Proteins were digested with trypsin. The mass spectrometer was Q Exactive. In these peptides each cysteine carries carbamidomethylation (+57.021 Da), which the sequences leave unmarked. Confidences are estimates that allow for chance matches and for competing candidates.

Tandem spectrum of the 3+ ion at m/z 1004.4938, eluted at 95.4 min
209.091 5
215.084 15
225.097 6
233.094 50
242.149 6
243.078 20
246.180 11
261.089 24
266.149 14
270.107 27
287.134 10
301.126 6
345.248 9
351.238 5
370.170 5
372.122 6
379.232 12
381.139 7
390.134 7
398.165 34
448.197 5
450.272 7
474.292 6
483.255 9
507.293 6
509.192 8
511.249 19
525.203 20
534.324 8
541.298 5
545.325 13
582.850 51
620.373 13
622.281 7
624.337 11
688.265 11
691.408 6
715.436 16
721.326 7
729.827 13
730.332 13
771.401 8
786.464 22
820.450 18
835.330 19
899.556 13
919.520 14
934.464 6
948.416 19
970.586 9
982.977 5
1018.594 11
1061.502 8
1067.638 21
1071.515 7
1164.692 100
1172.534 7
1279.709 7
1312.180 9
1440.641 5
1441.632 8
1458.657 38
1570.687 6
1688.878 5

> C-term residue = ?
K, that is, lysine.

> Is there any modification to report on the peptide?
No, nothing to report.

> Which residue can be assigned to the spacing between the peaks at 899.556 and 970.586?
Measured gap 71.030 versus residue mass 71.037: a match to alanine (A).

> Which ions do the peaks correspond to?
246.180	y2
345.248	y3
474.292	y4
545.325	y5
715.436	y7
786.464	y8
899.556	y9
450.272	y9++
970.586	y10
1067.638	y11
534.324	y11++
1164.692	y12
582.850	y12++
1279.709	y13
1688.878	y17
261.089	b2
390.134	b3
243.078	b2-H2O
372.122	b3-H2O
233.094	a2
225.097	internal-HS
242.149	internal-QI
266.149	internal-PPA
270.107	internal-PGD
301.126	internal-YH
379.232	internal-PPAI
398.165	internal-PGDQ
448.197	internal-FYH
507.293	internal-PPAIAG
511.249	internal-PGDQI

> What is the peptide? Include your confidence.
EMEPGDQILFYHSNADPPAIAGIAEVVK
Posterior probability: 0.99
Runners-up: none

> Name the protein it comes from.
EVE domain-containing protein (NITMOv2_4415, A0A0K2GIL6), residues 53 to 80.

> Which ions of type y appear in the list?
y2, y3, y4, y5, y7, y8, y9, y10, y11, y12, y13 and y17.

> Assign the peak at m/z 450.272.
m/z 450.272 represents y9++, namely the last 9 residues (IAGIAEVVK), charge 2+.